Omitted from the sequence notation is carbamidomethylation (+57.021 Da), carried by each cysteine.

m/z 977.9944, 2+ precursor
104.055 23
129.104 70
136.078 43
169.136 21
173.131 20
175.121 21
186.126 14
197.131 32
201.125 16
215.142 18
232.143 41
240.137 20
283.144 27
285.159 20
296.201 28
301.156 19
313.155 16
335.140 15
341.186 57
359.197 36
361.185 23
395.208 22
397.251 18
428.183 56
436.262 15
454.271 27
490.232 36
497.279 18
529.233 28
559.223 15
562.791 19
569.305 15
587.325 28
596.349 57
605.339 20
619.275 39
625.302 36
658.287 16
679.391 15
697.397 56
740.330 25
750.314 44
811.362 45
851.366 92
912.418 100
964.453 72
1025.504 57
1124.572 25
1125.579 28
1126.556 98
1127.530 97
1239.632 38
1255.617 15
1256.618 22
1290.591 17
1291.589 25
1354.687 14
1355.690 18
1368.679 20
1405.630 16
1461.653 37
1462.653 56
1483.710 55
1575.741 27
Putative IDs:
* GSITIDELTLTADTEGYR - 0.99
Chemical formula: C83H135N21O33; Precursor mass error: +10.8 ppm; Matched intensity: 33%; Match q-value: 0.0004; From protein: ABC transporter ATP-binding protein (RAK27_15620, A0AAW9K777); Species: Carnobacterium maltaromaticum
Peaks accounted for:
912.418: y_8+
1126.556: y_10+
1025.504: y_9+
341.186: b_4-H2O+
1483.710: y_13+
811.362: y_7+
136.078: immonium Y
1239.632: y_11+
625.302: y_5+
359.197: b_4+
454.271: b_5-H2O+
740.330: y_6+
395.208: y_3+
175.121: y_1+
1368.679: y_12+
240.137: b_3-H2O+
569.305: b_6-H2O+
Probably co-isolated: DGKPVVTPSQDMVLGNYYLTMEEEGR [z=3] - y_2+ 232.143, b_3+ 301.156, y_3+ 361.185, y_4+ 490.232, b_5+ 497.279, b_6+ 596.349, y_5+ 619.275, b_7+ 697.397, y_6+ 750.314, y_7+ 851.366, y_8+ 964.453, b_11+ 1124.572, b_12+ 1255.617, y_10+ 1290.591, b_13+ 1354.687, y_12+ 1461.653

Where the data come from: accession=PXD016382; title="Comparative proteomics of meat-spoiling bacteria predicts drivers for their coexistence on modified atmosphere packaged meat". Recorded for this sample: material: bacterial cells; medium: meat simulation medium; time: exponential growth phase. Protease: trypsin. Tandem mass spectra were obtained on Q Exactive HF-X by means of HCD fragmentation.